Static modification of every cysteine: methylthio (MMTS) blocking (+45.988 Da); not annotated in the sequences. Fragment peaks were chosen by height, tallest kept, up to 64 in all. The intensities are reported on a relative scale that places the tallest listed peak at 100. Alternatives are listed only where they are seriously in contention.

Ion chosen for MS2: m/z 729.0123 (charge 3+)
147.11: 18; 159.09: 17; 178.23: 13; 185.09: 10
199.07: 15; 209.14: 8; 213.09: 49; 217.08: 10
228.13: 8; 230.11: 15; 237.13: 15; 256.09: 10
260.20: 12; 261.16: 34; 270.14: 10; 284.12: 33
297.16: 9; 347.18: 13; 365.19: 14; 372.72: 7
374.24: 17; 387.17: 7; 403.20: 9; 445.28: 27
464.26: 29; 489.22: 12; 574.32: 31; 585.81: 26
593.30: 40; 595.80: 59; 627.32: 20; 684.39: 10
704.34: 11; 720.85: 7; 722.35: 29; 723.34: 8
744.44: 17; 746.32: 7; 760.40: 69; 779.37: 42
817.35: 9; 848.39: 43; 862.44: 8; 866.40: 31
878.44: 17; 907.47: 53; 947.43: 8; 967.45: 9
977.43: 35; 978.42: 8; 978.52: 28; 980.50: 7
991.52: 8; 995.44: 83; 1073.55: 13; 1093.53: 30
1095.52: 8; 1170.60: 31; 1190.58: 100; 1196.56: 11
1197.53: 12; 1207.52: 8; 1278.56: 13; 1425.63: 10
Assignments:
ion	m/z
y1 +K	147.11
y3 +GG	261.16
y4 +L	374.24
y5 +A	445.28
y6 +E	574.32
y7 +W	760.40
y8 +F	907.47
y10 +DA	1093.53
y11 +P	1190.58
y11^2+	595.80
b2 +HV	237.13
b3 +Q	365.19
b4 +V	464.26
b5 +E	593.30
b5^2+	297.16
b6 +E	722.35
b7 +G	779.37
b8 +S	866.40
b9 +E	995.44
b11 +PD	1207.52
b12 +A	1278.56
b13 +F	1425.63
b3-H2O	347.18
b6-H2O	704.34
b8-H2O	848.39
b9-H2O	977.43
b9-NH3	978.42
b9-H2O^2+	489.22
a2	209.14
a9	967.45
precursor-NH3^3+	723.34
internal-PD-CO	185.09
internal-SE-H2O	199.07
internal-PD	213.09
internal-SE	217.08
internal-VQ	228.13
internal-PDA	284.12
internal-WEA	387.17
internal-PDAFWE	746.32
imm W	159.09
Possible identities:
1. HVQVEEGSEPDAFWEALGGK - 99%
PTMs: none
Calculated monoisotopic mass: 2184.0124 Da
Mass error: +1.2 ppm
Share of listed intensity explained: 77%
Bond coverage: 17 of 19
Protein match: Gelsolin (Gsn, P13020)
Precursor neutral mass: 2184.015 Da
Order not fixed by the main ion series: H1-V2

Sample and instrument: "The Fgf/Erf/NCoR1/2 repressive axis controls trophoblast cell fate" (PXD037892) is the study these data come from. The origin of the sample is Mus musculus. Anti-FLAG M2 co-immunoprecipitation from nuclear extracts of Tbl1x-3xFlag trophoblast stem cells; on-bead trypsin/LysC digestion; nano RSLC coupled to Orbitrap Fusion Lumos or Q Exactive HF. Recorded for this sample: strain: TSGFP trophoblast stem cell line; material: trophoblast stem cells; genotype: Tbl1x-3xFlag overexpression; treatment: PD0325901; dose: 3 µM; extract: anti-FLAG co-immunoprecipitation of nuclear extract, on-bead digest; method: Orbitrap Fusion Lumos. Enzyme used for proteolysis: trypsin. These are HCD spectra.